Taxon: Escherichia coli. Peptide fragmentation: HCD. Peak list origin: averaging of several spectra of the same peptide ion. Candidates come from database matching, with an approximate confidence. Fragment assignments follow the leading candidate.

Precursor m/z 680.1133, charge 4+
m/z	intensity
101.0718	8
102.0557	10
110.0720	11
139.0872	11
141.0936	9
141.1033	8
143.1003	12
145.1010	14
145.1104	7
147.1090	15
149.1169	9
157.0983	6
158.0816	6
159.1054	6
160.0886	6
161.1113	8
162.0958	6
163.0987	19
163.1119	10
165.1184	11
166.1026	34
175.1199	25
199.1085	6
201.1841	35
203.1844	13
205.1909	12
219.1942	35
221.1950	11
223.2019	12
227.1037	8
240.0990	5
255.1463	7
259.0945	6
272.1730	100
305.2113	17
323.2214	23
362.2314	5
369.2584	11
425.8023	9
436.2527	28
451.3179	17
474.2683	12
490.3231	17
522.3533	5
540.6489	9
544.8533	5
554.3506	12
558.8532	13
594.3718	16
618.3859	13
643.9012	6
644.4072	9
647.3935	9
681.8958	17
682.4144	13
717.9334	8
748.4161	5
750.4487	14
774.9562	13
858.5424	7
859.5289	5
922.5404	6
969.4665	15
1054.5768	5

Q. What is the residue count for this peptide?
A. Residue count: 18.

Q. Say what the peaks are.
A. 175.1199: y1, 272.1730: y2, 969.4665: y8, 369.2584: b1^2, 425.8023: b2^2, 490.3231: b3^2, 554.3506: b4^2, 618.3859: b5^2, 682.4144: b6^2, 717.9334: b7^2, 774.9562: b8^2, 255.1463: y2-NH3, 101.0718: imm Q, 102.0557: imm E, 305.2113: intact tag

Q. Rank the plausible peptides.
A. (itraq8)-K(itraq8)LEQQQANAEPEEQVDPR
Confidence in the match: very strong, 99%

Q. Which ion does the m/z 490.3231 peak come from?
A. The signal at m/z 490.3231 corresponds to b3^2, namely the first 3 residues (KLE), charge 2+.